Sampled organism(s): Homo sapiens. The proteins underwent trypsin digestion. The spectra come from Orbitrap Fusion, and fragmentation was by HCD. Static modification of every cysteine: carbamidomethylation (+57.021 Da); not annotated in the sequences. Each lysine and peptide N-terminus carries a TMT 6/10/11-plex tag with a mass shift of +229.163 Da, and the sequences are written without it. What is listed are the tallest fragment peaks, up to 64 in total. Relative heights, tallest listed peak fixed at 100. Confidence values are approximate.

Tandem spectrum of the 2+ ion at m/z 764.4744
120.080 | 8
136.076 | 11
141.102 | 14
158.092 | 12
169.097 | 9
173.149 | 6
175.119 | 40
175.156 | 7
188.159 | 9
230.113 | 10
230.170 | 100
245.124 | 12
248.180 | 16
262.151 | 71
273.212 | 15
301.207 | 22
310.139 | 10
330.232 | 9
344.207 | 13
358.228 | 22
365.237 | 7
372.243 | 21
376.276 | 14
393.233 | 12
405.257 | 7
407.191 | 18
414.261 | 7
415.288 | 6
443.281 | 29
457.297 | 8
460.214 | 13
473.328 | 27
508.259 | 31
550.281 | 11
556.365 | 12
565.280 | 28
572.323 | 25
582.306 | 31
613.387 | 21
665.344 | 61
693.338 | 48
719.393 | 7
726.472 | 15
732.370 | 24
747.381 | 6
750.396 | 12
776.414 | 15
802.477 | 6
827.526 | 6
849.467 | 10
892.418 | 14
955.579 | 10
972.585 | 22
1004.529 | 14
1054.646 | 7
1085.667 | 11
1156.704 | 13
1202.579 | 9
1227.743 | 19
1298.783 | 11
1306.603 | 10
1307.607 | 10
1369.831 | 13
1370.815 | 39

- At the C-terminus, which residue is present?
  It is arginine (R).

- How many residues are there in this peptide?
  13 residues.

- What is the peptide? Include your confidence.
  AAAIGITQVVISR (confident, 99%)

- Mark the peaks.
  175.119 [y(1)]; 262.151 [y(2)]; 802.477 [y(7)]; 972.585 [y(9)]; 1085.667 [y(10)]; 1156.704 [y(11)]; 1227.743 [y(12)]; 301.207 [b(1)]; 372.243 [b(2)]; 443.281 [b(3)]; 556.365 [b(4)]; 613.387 [b(5)]; 726.472 [b(6)]; 955.579 [b(8)]; 1054.646 [b(9)]; 158.092 [y(1)-NH3]; 245.124 [y(2)-NH3]; 393.233 [y(7)-NH3++]; 273.212 [a(1)]; 415.288 [a(3)]; 230.170 [cleaved tag]